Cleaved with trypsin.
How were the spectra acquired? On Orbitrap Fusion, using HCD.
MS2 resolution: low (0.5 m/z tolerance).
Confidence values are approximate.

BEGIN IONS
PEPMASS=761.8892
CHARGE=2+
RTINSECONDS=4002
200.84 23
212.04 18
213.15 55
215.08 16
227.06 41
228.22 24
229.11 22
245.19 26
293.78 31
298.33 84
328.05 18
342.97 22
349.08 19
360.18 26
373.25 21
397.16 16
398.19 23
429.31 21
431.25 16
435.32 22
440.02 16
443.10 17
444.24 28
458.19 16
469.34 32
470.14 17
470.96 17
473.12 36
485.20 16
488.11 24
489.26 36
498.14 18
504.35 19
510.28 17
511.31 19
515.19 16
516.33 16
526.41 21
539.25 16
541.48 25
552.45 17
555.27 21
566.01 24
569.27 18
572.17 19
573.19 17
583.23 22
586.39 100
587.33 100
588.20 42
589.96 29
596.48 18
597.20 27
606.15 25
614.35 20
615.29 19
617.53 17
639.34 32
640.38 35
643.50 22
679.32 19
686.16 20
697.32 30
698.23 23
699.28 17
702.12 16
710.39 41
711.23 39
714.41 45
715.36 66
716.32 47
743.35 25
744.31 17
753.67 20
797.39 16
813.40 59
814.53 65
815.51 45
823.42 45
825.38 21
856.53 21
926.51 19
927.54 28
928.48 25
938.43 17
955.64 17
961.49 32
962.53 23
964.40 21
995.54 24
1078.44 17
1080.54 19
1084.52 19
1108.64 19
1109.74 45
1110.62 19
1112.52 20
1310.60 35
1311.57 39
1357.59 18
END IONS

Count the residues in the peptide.
It has 14 residues.

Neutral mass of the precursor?
The value is 1521.764 Da, the product of (m/z − 1.00728) and 2.

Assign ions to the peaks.
227.06	y2 +AH
298.33	y3 +A
397.16	y4 +V
510.28	y5 +L
639.34	y6 +E
710.39	y7 +A
823.42	y8 +L
1080.54	y10 +EQ
1310.60	y12 +DD
213.15	b2 +LV
328.05	b3 +D
443.10	b4 +D
572.17	b5 +E
813.40	b7 +QL
995.54	b9-H2O
1108.64	b10-H2O

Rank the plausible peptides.
LVDDEQLAELVAAH - 0.99

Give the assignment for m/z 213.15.
m/z 213.15 corresponds to b2, i.e. the first 2 residues (LV), charge 1+.

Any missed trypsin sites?
Zero.

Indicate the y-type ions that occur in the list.
y2, y3, y4, y5, y6, y7, y8, y10 and y12.

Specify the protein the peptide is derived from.
Protein CELLULOSE SYNTHASE INTERACTIVE 1 (CSI1, F4IIM1), residues 1436 to 1449; number of other genes with the same peptide: 2.